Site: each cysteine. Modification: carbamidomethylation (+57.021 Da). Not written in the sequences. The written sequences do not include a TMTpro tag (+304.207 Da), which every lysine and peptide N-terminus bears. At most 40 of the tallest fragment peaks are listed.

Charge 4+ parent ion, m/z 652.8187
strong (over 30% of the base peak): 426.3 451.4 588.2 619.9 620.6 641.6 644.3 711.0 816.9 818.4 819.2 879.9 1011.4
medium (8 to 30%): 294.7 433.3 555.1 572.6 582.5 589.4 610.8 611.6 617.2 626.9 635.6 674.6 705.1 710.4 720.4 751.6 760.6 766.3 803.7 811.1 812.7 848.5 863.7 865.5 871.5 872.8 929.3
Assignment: CRDDSFFGETSHNYHK
Conf.: confident, 99%
Modified residues: only the fixed ones
Elemental formula: C101[13C]14H168N28[15N]4O35S
Monoisotopic mass: 2607.2422 Da
Error: +1.4 ppm
Peaks accounted for: y2 2+ = 294.7, b4 2+ = 426.3, y1-H2O or y4 2+ = 433.3, y1 = 451.4, y2 = 588.2, y2 isotope = 589.4, b7 2+ = 617.2, b14 3+ = 674.6, y3 or b10-H2O 2+ = 751.6, b10 2+ = 760.6, b11 2+ = 803.7, y4-NH3 = 848.5, y4 = 865.5, b12 2+ = 872.8, y12 2+ = 879.9

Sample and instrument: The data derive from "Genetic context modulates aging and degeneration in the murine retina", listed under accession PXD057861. Organism(s): Mus musculus. Conditions of this sample: material: retina; mixed conditions: nine mouse strains at 4, 12 and 18 months, both sexes, plus pooled carrier channel. Enzymatic digestion was performed using trypsin. Acquisition: CID on Orbitrap Eclipse. Fragments were measured at unit resolution, so match them within 0.5 m/z.